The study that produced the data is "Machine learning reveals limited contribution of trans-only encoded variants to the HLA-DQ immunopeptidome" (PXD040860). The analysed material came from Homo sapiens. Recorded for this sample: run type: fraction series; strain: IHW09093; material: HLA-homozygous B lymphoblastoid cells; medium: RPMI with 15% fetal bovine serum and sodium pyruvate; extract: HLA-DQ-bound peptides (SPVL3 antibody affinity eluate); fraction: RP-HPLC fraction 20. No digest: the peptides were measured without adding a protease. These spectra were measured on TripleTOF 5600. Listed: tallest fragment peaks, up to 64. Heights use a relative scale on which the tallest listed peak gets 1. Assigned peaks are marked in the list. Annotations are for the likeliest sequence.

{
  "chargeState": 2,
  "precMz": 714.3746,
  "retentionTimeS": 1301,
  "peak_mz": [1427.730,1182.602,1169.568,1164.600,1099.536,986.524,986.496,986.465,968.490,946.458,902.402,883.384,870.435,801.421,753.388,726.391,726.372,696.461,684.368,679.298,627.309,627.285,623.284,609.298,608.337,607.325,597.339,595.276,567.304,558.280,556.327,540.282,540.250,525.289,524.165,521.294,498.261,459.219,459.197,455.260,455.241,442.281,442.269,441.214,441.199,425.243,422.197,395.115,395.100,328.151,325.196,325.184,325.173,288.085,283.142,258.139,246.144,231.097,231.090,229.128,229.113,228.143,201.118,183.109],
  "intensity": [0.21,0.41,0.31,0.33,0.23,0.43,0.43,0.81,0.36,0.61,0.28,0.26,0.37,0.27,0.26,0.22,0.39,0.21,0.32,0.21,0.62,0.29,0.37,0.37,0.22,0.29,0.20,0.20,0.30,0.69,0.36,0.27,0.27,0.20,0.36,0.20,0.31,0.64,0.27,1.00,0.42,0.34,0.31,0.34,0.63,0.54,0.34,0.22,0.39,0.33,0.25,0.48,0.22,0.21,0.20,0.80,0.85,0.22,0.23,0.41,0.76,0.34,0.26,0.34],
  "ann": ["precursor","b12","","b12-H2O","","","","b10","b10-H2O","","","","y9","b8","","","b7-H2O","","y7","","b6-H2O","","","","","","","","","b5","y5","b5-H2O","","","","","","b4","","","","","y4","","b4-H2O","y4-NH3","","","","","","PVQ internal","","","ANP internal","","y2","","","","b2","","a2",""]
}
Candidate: EVTEVSVGANPVQV - 99%
PTMs: none
Elemental formula: C61H102N16O23
Monoisotopic mass: 1426.7304 Da
Error: +3.0 ppm
Cleavages seen: 8 of 13
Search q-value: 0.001
Source protein: SPARC (SPARC, P09486)
Precursor neutral mass: 1426.735 Da
Residues the ladder does not order: E1-V2, T3-E4, S6-V7, P11-V12, Q13-V14